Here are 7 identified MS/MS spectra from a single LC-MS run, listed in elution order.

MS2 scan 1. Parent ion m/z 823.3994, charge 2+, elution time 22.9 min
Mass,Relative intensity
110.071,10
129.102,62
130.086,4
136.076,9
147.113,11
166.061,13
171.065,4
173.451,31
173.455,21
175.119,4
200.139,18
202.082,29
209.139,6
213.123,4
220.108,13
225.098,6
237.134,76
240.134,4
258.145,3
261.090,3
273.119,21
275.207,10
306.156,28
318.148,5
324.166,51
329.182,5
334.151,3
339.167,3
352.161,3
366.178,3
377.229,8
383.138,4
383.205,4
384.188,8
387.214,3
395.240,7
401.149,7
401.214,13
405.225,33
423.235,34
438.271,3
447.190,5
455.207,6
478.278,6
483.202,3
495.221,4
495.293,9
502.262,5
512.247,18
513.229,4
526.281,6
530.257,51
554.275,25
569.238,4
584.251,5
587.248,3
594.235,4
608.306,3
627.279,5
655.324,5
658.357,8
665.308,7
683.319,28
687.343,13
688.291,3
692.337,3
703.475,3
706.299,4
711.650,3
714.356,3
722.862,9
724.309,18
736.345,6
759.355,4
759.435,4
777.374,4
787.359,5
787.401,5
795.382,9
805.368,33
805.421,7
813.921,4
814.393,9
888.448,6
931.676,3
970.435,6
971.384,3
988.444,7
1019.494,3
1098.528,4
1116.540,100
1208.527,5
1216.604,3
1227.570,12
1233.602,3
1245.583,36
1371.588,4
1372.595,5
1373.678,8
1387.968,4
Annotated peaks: 147.113 y1, 275.207 y2, 438.271 y3, 495.293 y4, 658.357 y5, 787.401 y6, 888.448 y7, 1019.494 y8, 1116.540 y9, 1245.583 y10, 1373.678 y11, 687.343 y11 2+, 722.862 y12 2+, 202.082 b2, 273.119 b3, 401.214 b4, 530.257 b5, 988.444 b9, 1208.527 b11, 1371.588 b12, 129.102 y1-H2O, 130.086 y1-NH3, 1098.528 y9-H2O, 1227.570 y10-H2O, 383.205 b4-H2O, 384.188 b4-NH3, 512.247 b5-H2O, 513.229 b5-NH3, 970.435 b9-H2O, 502.262 a5, 814.393 precursor-H2O 2+, 329.182 internal-AKE, 136.076 immonium Y, 1372.595 b12 iso1
Shortlist:
- SNAKEPMTEYGYKK [0.99]
Backbone bonds with an ion: 12 of 13
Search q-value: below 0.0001
Organism: Sulfurospirillum multivorans

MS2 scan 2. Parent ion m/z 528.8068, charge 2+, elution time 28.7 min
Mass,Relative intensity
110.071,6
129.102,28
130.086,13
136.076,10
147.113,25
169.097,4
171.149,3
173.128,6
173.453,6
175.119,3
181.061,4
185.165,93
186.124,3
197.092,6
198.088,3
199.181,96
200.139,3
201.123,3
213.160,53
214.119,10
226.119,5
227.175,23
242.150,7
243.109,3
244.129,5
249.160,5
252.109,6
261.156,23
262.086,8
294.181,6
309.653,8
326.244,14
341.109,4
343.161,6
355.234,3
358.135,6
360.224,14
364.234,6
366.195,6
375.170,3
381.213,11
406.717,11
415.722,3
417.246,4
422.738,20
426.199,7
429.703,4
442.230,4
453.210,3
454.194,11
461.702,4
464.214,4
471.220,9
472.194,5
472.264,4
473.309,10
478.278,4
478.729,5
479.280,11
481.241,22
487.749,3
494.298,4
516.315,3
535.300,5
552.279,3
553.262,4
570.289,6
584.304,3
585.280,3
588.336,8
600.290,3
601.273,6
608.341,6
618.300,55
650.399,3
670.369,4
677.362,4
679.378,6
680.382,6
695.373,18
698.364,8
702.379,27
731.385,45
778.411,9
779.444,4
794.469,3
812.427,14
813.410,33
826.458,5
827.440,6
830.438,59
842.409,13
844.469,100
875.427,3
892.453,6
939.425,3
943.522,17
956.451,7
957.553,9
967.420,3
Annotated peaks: 147.113 y1, 261.156 y2, 360.224 y3, 473.309 y4, 588.336 y5, 702.379 y6, 830.438 y7, 415.722 y7 2+, 943.522 y8, 472.264 y8 2+, 227.175 b2, 355.234 b3, 584.304 b5, 129.102 y1-H2O, 130.086 y1-NH3, 244.129 y2-NH3, 812.427 y7-H2O, 813.410 y7-NH3, 406.717 y7-H2O 2+, 679.378 b6-H2O, 199.181 a2, 343.161 internal-NDL, 358.135 internal-QND, 442.230 internal-NDLV, 471.220 internal-IQND
Shortlist:
- IIQNDLVNK [0.99]
Backbone bonds with an ion: 8 of 8
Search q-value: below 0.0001
Organism: Sulfurospirillum multivorans
Another precursor seems to contribute: VILIHNGYK [z=2] - 213.160 b2, 326.244 b3, 481.241 y4, 618.300 y5, 731.385 y6, 844.469 y7, 957.553 y8

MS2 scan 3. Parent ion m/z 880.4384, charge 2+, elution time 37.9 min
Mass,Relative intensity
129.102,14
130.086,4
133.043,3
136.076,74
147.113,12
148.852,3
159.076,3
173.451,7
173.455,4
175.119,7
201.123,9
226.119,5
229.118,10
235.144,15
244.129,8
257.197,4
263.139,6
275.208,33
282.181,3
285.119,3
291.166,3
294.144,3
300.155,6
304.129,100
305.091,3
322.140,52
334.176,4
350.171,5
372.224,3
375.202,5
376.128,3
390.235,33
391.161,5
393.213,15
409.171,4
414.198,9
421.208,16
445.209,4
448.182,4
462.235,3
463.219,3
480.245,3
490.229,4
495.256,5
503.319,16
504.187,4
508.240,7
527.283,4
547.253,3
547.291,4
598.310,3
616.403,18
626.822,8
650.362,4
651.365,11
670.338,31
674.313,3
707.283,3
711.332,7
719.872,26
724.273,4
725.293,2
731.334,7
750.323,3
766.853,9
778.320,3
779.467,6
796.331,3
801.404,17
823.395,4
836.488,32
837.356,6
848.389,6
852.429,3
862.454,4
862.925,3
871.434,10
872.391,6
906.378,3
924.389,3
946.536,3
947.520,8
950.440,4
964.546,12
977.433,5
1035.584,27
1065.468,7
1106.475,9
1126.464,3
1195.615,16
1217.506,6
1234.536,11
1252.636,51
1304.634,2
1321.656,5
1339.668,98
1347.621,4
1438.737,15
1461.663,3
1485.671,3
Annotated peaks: 147.113 y1, 275.208 y2, 390.235 y3, 503.319 y4, 616.403 y5, 779.467 y6, 836.488 y7, 964.546 y8, 1035.584 y9, 1195.615 y10, 598.310 y10 2+, 1252.636 y11, 626.822 y11 2+, 1339.668 y12, 670.338 y12 2+, 1438.737 y13, 719.872 y13 2+, 801.404 y14 2+, 159.076 b2, 322.140 b3, 421.208 b4, 508.240 b5, 725.293 b7, 796.331 b8, 924.389 b9, 1485.671 b14, 129.102 y1-H2O, 130.086 y1-NH3, 257.197 y2-H2O, 372.224 y3-H2O, 946.536 y8-H2O, 947.520 y8-NH3, 1321.656 y12-H2O, 304.129 b3-H2O, 490.229 b5-H2O, 547.253 b6-H2O, 707.283 b7-H2O, 778.320 b8-H2O, 906.378 b9-H2O, 1126.464 b11-H2O, 294.144 a3, 393.213 a4, 480.245 a5, 871.434 precursor-H2O 2+, 235.144 internal-YV-CO, 244.129 internal-DK, 263.139 internal-YV, 305.091 internal-SGC(cam), 334.176 internal-GYL, 350.171 internal-YVS, 376.128 internal-SGC(cam)A, 462.235 internal-QGYL, 133.043 immonium C(cam), 136.076 immonium Y
Shortlist:
- GTYVSGC(cam)AQGYLIDKK [0.99]
Backbone bonds with an ion: 14 of 15
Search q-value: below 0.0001
Organism: Sulfurospirillum multivorans
Another precursor seems to contribute: DLANIQEEHSEGFGSK [z=2] - 229.118 b2, 291.166 y3, 300.155 b3, 414.198 b4, 495.256 y5, 527.283 b5, 711.332 y7, 848.389 y8, 977.433 y9, 1106.475 y10, 1234.536 y11, 1347.621 y12, 1461.663 y13

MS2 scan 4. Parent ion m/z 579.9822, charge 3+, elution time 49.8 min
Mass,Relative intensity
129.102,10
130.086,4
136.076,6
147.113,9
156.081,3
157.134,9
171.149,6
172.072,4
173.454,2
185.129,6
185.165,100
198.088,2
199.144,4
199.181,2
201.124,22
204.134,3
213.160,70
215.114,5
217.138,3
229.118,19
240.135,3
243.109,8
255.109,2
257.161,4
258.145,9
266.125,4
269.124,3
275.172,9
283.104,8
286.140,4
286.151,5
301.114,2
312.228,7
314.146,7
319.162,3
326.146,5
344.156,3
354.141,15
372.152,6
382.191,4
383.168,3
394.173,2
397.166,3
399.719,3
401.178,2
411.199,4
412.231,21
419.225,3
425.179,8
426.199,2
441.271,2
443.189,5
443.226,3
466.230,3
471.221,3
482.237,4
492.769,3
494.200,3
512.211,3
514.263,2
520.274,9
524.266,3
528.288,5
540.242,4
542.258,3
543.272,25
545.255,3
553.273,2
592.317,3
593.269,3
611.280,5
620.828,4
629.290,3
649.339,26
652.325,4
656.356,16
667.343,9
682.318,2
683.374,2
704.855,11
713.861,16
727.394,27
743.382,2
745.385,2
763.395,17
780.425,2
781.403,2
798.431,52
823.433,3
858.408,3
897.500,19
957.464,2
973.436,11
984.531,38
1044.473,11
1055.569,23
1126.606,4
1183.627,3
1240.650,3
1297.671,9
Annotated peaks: 147.113 y1, 275.172 y2, 412.231 y3, 543.272 y4, 656.356 y5, 727.394 y6, 798.431 y7, 399.719 y7 2+, 897.500 y8, 984.531 y9, 492.769 y9 2+, 1055.569 y10, 528.288 y10 2+, 1126.606 y11, 1183.627 y12, 592.317 y12 2+, 1240.650 y13, 620.828 y13 2+, 1297.671 y14, 649.339 y14 2+, 713.861 y15 2+, 763.395 y16 2+, 213.160 b2, 312.228 b3, 441.271 b4, 683.374 b8, 129.102 y1-H2O, 130.086 y1-NH3, 257.161 y2-H2O, 258.145 y2-NH3, 781.403 y7-NH3, 704.855 y15-H2O 2+, 823.433 b10-H2O, 185.165 a2, 157.134 internal-AI-CO, 171.149 internal-VV-CO, 172.072 internal-GGG, 185.129 internal-AI, 199.144 internal-VV, 201.124 internal-VE-CO, 229.118 internal-VE, 243.109 internal-GGGA, 266.125 internal-HQ, 286.140 internal-VEG, 301.114 internal-EGGG, 382.191 internal-IMH, 397.166 internal-MHQ
Shortlist:
- LVVEGGGAASVAAIMHQK [0.99]
Backbone bonds with an ion: 16 of 17
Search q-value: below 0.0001
Organism: Sulfurospirillum multivorans

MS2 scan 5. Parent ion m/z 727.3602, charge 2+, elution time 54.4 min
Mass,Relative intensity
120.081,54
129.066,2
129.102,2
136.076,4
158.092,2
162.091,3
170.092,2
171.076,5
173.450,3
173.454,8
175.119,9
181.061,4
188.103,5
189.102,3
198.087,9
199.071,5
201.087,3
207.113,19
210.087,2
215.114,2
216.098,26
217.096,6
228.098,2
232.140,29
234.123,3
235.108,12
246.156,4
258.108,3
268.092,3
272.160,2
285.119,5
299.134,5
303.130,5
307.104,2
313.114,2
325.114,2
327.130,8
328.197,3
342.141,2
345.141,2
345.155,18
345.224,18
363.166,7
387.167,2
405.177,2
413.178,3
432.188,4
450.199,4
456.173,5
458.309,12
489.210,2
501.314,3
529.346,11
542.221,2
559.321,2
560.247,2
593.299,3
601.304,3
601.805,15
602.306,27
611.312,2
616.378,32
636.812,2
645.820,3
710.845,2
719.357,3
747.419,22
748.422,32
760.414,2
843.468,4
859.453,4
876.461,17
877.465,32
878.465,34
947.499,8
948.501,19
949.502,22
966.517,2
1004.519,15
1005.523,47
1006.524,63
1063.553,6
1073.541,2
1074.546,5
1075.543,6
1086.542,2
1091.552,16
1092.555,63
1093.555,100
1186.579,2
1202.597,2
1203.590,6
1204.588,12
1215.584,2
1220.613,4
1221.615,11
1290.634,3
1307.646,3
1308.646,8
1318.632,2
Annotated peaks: 175.119 y1, 232.140 y2, 345.224 y3, 458.309 y4, 529.346 y5, 616.378 y6, 747.419 y7, 876.461 y8, 947.499 y9, 1004.519 y10, 1091.552 y11, 235.108 b2, 363.166 b3, 450.199 b4, 158.092 y1-NH3, 215.114 y2-NH3, 328.197 y3-NH3, 1073.541 y11-H2O, 601.304 y12-H2O 2+, 217.096 b2-H2O, 345.155 b3-H2O, 432.188 b4-H2O, 489.210 b5-H2O, 560.247 b6-H2O, 207.113 a2, 198.087 internal-SGA-H2O, 216.098 internal-SGA, 258.108 internal-GAE, 272.160 internal-SAL, 285.119 internal-SQS-H2O, 303.130 internal-SQS, 345.141 internal-SGAE, 120.081 immonium F
Shortlist:
- FSQSGAEMSALLGR [0.99]
Backbone bonds with an ion: 12 of 13
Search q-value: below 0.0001
Organism: Sulfurospirillum multivorans

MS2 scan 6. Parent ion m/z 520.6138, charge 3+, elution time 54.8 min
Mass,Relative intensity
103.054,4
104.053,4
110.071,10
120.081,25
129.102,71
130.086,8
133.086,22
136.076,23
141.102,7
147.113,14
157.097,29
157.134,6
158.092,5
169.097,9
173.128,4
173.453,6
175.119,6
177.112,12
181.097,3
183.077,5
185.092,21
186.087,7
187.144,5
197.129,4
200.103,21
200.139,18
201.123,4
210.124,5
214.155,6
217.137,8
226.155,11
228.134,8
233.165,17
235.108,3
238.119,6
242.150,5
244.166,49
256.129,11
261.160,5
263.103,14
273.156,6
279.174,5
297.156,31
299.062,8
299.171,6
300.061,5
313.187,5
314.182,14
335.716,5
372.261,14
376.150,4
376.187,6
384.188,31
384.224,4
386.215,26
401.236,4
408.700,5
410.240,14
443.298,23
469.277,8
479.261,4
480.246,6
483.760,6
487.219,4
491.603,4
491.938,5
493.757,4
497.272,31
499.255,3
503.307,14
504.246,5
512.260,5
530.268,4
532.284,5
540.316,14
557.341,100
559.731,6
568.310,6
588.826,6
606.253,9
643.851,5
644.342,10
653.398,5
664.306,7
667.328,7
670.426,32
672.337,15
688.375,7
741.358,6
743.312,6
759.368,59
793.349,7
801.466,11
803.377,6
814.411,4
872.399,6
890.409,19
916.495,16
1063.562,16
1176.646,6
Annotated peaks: 147.113 y1, 244.166 y2, 372.261 y3, 443.298 y4, 557.341 y5, 279.174 y5 2+, 670.426 y6, 335.716 y6 2+, 801.466 y7, 401.236 y7 2+, 916.495 y8, 1063.562 y9, 532.284 y9 2+, 1176.646 y10, 588.826 y10 2+, 688.375 y12 2+, 491.603 y13 3+, 185.092 b2, 256.129 b3, 384.188 b4, 497.272 b5, 644.342 b6, 759.368 b7, 890.409 b8, 129.102 y1-H2O, 130.086 y1-NH3, 226.155 y2-H2O, 540.316 y5-NH3, 653.398 y6-NH3, 643.851 y11-H2O 2+, 238.119 b3-H2O, 479.261 b5-H2O, 480.246 b5-NH3, 741.358 b7-H2O, 872.399 b8-H2O, 157.097 a2, 228.134 a3, 469.277 a5, 141.102 internal-PA-CO, 158.092 internal-NA-CO, 169.097 internal-PA, 186.087 internal-NA, 200.103 internal-AQ, 200.139 internal-AK, 214.155 internal-QI-CO, 233.165 internal-IF-CO, 235.108 internal-FD-CO, 242.150 internal-QI, 261.160 internal-IF, 263.103 internal-FD, 297.156 internal-PAQ, 299.171 internal-INA, 313.187 internal-AQI, 314.182 internal-NAK, 376.187 internal-IFD, 410.240 internal-PAQI, 504.246 internal-QIFD, 672.337 internal-PAQIFD, 104.053 immonium M, 120.081 immonium F, 491.938 y13 3+ iso1
Shortlist:
- SPAQIFDMINAKPK [0.98]
Backbone bonds with an ion: 13 of 13
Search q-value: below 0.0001
Organism: Sulfurospirillum multivorans

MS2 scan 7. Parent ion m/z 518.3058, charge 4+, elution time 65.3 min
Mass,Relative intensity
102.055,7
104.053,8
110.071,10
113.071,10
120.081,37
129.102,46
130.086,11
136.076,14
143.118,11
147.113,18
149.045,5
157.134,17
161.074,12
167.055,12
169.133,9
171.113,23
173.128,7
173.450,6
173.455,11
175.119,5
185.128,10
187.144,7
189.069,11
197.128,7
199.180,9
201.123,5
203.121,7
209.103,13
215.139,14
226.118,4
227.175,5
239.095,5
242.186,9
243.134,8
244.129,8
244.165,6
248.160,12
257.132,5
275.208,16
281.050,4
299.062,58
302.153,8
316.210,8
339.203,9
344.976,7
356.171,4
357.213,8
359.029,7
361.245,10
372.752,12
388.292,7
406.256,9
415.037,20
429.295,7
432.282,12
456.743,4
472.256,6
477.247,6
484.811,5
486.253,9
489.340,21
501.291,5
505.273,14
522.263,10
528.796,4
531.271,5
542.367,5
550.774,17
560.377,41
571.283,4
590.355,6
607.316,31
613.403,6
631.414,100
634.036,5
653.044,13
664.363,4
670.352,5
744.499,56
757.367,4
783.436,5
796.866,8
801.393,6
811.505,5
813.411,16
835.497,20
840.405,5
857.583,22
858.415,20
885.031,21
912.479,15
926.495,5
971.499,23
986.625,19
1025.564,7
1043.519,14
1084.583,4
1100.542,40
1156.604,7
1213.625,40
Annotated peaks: 147.113 y1, 275.208 y2, 388.292 y3, 489.340 y4, 560.377 y5, 631.414 y6, 316.210 y6 2+, 744.499 y7, 372.752 y7 2+, 857.583 y8, 429.295 y8 2+, 986.625 y9, 835.497 y15 2+, 885.031 y16 2+, 590.355 y16 3+, 634.036 y17 3+, 653.044 y18 3+, 171.113 b2, 302.153 b3, 971.499 b9, 486.253 b9 2+, 1084.583 b10, 1213.625 b11, 607.316 b11 2+, 129.102 y1-H2O, 130.086 y1-NH3, 542.367 y5-H2O, 613.403 y6-H2O, 484.811 y9-H2O 2+, 477.247 b9-H2O 2+, 143.118 a2, 157.134 internal-IA-CO, 161.074 internal-GM-CO, 185.128 internal-IA, 187.144 internal-TI-CO, 189.069 internal-GM, 197.128 internal-TI-H2O, 199.180 internal-II-CO, 215.139 internal-TI, 226.118 internal-AAT-H2O, 227.175 internal-II, 242.186 internal-LK, 243.134 internal-IE, 244.129 internal-AAT, 357.213 internal-IAAT, 102.055 immonium E, 104.053 immonium M
Shortlist:
- IGMVSRPETIEIIAATLKK [0.99]
Backbone bonds with an ion: 14 of 18
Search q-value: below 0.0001
Organism: Sulfurospirillum multivorans

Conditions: The study's record names Sulfurospirillum multivorans and Sulfurospirillum cavolei NBRC 109482. Sample conditions: material: cells; extract: crude extract, short SDS gel cleanup. Proteins were digested with trypsin. MS/MS on Orbitrap Fusion, fragmentation by HCD.